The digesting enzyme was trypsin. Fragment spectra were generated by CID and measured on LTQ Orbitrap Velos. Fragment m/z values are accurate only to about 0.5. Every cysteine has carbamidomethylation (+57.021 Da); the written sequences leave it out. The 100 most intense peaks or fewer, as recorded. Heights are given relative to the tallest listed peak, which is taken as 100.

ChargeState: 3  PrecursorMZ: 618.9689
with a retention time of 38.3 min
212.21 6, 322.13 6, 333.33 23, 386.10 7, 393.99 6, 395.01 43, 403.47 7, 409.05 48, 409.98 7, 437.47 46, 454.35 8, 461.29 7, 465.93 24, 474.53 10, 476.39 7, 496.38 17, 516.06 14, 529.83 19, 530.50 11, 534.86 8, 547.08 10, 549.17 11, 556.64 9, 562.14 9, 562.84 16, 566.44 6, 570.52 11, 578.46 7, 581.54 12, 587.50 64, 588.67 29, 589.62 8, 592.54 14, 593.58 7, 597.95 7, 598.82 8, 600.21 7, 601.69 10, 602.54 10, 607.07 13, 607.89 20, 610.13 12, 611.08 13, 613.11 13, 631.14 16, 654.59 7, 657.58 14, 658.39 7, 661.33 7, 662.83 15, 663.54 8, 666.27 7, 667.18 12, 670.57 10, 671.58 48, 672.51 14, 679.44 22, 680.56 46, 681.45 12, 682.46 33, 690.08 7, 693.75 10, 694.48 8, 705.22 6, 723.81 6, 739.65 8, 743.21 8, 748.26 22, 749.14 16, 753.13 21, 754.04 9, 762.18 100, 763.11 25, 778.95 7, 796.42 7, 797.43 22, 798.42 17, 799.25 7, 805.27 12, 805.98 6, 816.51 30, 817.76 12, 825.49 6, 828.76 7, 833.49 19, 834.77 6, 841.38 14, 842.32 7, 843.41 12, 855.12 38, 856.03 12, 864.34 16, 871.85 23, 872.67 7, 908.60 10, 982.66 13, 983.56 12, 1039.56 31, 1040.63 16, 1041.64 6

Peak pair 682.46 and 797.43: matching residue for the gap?
Here the gap is 114.97, a match for aspartate (D) with its residue mass of 115.03.

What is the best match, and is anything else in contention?
FVRFEHGGQDSVYWK
Conf.: 0.99
Next best: none

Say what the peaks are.
333.33 (y2), 403.47 (b3), 409.05 (b6^2+), 437.47 (b7^2+), 465.93 (b8^2+), 496.38 (y3), 529.83 (b9^2+), 587.50 (b10^2+), 613.11 (parent-H2O^3+), 631.14 (b11^2+), 661.33 (b5-H2O), 671.58 (b12-H2O^2+), 679.44 (b5), 680.56 (b12^2+), 682.46 (y5), 753.13 (b13-H2O^2+), 762.18 (b13^2+), 797.43 (y6), 805.27 (y13^2+), 816.51 (b6), 855.12 (b14^2+), 1039.56 (y9)